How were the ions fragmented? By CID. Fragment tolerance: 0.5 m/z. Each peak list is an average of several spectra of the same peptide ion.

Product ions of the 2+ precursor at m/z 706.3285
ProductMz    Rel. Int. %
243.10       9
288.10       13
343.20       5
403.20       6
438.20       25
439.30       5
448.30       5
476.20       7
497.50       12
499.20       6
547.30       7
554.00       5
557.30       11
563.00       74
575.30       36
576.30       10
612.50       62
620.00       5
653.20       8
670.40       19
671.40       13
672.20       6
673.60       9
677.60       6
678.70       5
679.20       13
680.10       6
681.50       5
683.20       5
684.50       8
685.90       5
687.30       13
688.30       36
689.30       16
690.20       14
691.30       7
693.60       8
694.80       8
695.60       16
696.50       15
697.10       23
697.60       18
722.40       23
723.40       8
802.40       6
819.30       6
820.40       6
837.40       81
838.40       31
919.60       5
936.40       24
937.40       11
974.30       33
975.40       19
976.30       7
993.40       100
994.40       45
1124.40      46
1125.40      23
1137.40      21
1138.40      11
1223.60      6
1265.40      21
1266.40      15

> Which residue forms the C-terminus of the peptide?
Lysine (K).

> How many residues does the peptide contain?
12 residues long.

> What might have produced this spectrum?
GMVMGVDFHYQK
Probability correct: 99%

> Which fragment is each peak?
288.10 (b3); 438.20 (y3); 439.30 (y3 iso1); 448.30 (a5); 476.20 (b5); 497.50 (y8++); 547.30 (a6); 557.30 (b6-H2O or y4-H2O); 563.00 (y9++); 575.30 (y4 or b6); 612.50 (y10++); 697.10 (prec-H2O++); 722.40 (y5); 723.40 (y5 iso1); 837.40 (y6); 838.40 (y6 iso1); 936.40 (y7); 937.40 (y7 iso1); 974.30 (b9); 975.40 (b9 iso1); 993.40 (y8); 994.40 (y8 iso1); 1124.40 (y9); 1125.40 (y9 iso1); 1137.40 (b10); 1138.40 (b10 iso1); 1223.60 (y10); 1265.40 (b11); 1266.40 (b11 iso1)

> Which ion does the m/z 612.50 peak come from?
Ion y10++ is the peak at m/z 612.50: the last 10 residues (VMGVDFHYQK), charge 2+.

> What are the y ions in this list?
y3, y5, y6, y7, y8, y9 and y10.

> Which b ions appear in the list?
b3, b5, b9, b10 and b11.

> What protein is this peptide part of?
Low-density lipoprotein receptor-related protein 2 (Lrp2, P98158), residues 423 to 434.